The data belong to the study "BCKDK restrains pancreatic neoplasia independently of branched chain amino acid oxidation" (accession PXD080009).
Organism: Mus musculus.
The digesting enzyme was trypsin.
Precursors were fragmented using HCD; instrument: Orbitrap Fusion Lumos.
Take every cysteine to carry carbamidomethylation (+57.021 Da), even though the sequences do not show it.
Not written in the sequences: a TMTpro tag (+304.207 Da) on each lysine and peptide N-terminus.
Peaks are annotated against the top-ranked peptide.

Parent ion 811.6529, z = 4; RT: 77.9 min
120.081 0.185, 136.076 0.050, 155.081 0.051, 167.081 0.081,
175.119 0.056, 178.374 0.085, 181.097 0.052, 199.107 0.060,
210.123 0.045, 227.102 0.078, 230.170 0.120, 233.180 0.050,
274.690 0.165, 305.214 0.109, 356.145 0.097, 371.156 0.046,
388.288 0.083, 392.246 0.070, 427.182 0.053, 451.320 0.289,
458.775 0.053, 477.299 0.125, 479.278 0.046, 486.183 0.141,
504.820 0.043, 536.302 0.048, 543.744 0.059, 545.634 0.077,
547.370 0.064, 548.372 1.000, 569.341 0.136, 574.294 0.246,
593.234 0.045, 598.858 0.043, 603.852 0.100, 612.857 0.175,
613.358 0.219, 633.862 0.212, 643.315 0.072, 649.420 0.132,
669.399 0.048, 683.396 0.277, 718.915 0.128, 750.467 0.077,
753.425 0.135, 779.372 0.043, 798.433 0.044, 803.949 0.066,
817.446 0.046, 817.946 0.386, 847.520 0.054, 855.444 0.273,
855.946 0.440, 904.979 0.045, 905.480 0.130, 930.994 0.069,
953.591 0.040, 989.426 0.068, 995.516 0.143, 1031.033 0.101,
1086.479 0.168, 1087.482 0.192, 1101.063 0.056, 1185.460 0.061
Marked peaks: 451.32 -> y1 +K, 548.37 -> y2 +P, 274.69 -> y2 2+, 649.42 -> y3 +T, 750.47 -> y4 +T, 847.52 -> y5 +P, 643.32 -> y9 2+, 392.25 -> b1 +S, 479.28 -> b2 +S, 504.82 -> b4 2+ +PK, 569.34 -> b5 2+ +E, 633.86 -> b6 2+ +E, 683.40 -> b7 2+ +V, 718.92 -> b8 2+ +A, 458.78 -> y6-H3PO4 2+, 753.43 -> b9-H3PO4 2+, 817.95 -> b10-H3PO4 2+, 930.99 -> b12-H3PO4 2+, 995.52 -> b13-H3PO4 2+, 1031.03 -> b14-H3PO4 2+, 181.10 -> int PT-H2O, 199.11 -> int PT, 227.10 -> int EP, 356.15 -> int EPE, 427.18 -> int PEEA, 305.21 -> tag ion
Candidate: SSPKEEVAS(ph)EPEEAAS(ph)PTTPK
ID confidence: 99%
PTMs: phosphorylation on S9 and phosphorylation on S16
Formula: C115[13C]21H224N26[15N]6O53P2
Calculated mass: 3242.5818 Da
Precursor error: +0.2 ppm
Share of listed intensity explained: 51%
Bond coverage: 13 of 20
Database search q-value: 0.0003
Source protein: Nucleolar protein 56 (Nop56, Q9D6Z1)
Precursor neutral mass: 3242.582 Da
Residues the ladder does not order: P3-K4, S9-E12, E13-S16